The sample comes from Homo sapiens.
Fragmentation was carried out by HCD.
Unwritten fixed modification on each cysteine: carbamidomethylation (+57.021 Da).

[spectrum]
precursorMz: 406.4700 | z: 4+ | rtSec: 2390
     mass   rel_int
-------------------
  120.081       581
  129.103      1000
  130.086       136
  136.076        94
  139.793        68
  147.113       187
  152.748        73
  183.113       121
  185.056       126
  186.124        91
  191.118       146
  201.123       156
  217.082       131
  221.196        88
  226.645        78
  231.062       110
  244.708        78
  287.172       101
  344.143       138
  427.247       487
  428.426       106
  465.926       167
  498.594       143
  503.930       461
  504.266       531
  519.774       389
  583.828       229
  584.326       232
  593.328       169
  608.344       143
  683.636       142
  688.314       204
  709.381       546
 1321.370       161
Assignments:
y1 +K	147.11
y5	608.34
y6 +T	709.38
y9++ +SEL	519.77
y10++ +K	583.83
y11+++ +L	427.25
y13+++ +DD	503.93
b3 +LDD	344.14
y1-H2O	129.10
y1-NH3	130.09
a2	201.12
internal-GK	186.12
internal-SE	217.08
internal-DD	231.06
internal-TGK	287.17
imm. F	120.08
y13+++ iso1	504.27
y10++ iso1	584.33
Proposed sequence: LDDLKSELTGKFEK, probability 99%
Bond coverage: 7 of 13
Organism: Homo sapiens
Order not fixed by the main ion series: S6-L8, G10-E13